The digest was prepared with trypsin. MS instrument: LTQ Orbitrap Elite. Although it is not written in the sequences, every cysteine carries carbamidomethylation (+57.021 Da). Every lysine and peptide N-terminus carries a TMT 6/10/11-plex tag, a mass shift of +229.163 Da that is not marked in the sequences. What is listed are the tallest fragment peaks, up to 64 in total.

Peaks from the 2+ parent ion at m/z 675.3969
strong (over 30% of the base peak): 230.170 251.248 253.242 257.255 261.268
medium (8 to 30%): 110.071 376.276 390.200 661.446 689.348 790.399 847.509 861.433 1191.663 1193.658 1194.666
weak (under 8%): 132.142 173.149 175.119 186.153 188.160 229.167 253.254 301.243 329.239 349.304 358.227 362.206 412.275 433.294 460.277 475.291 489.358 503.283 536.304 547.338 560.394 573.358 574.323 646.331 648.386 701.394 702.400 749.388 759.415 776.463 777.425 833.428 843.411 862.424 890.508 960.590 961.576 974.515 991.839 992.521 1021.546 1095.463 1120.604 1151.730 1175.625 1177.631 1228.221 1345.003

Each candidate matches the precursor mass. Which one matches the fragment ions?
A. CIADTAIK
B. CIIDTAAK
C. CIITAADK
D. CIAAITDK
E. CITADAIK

A, i.e. CIADTAIK. b and y ions that find a matching peak: 14 for A, 6 for B, 6 for C, 8 for D and 10 for E.

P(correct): 99%
Peak annotations: cleaved tag 230.170, b4 689.348, y1 376.276, b1 390.200, y4 661.446, b6 861.433, b5 790.399, y6 847.509, a1 362.206, y2 489.358, b3 574.323, b7 974.515, y7 960.590, a2 475.291, b2 503.283, y5 776.463, y3 560.394